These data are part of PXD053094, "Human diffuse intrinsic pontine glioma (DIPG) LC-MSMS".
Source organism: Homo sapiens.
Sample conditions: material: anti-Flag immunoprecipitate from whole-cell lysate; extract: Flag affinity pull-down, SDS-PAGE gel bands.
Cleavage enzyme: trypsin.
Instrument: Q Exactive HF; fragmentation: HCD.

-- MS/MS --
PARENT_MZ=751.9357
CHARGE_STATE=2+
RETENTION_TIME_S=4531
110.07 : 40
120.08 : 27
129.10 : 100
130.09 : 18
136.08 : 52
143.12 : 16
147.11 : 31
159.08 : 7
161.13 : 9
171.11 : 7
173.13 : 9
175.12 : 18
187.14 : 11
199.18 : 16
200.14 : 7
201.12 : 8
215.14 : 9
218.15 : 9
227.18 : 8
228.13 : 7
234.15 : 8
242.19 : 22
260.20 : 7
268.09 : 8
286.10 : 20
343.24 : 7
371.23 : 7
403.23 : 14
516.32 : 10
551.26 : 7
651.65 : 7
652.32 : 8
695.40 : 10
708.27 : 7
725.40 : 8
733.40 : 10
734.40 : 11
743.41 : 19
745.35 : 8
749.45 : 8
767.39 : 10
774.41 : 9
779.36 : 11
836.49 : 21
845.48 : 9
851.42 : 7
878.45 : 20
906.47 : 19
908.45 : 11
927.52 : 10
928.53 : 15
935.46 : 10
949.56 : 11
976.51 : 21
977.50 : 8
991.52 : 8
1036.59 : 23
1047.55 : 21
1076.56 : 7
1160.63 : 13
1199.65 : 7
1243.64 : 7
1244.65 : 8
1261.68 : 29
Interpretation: LKTLAMDTILANAK
Est. probability: 99%
Modifications: none
Elemental formula: C66H119N17O20S
Mass error: +2.0 ppm
Order not fixed by the main ion series: D7-I9, A11-N12
Peak identities: y1-H2O 129.10, y1-NH3 130.09, y1 147.11, y2-H2O 200.14, y2-NH3 201.12, y2 218.15, b2 242.19, b3 343.24, y4 403.23, y5 516.32, y13++ 695.40, precursor-NH3++ 743.41, y8 845.48, y9 976.51, y10 1047.55, y11 1160.63, y12-NH3 1244.65, y12 1261.68